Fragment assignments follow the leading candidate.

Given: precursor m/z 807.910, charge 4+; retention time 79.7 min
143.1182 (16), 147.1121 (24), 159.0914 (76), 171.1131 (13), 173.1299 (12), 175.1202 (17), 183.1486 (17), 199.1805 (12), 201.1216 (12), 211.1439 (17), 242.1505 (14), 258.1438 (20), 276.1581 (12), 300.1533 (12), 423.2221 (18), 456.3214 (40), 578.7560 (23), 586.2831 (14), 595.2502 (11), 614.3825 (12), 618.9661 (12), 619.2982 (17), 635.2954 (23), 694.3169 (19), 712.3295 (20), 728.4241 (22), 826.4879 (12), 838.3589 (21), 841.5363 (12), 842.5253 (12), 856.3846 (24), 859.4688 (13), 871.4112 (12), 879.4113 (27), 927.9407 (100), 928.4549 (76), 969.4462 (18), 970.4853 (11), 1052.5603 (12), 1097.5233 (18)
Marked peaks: 147.1121 (y1), 159.0914 (immonium W), 242.1505 (internal GIA), 258.1438 (internal SGI), 456.3214 (y4), 614.3825 (y6), 712.3295 (b12^2), 728.4241 (y7), 871.4112 (b16^2), 927.9407 (b17^2)
Proposed peptide: FPAPVHIC[+57.0215]VSWESSSGIAEFWINGTPLVK - low
Measured neutral mass: 3227.611 Da

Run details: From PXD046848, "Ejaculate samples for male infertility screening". This sample is of Homo sapiens origin. Sample conditions: material: seminal plasma; clinical group: healthy normozoospermic fertile. Digestion was done with trypsin. Acquisition instrument: Q Exactive HF.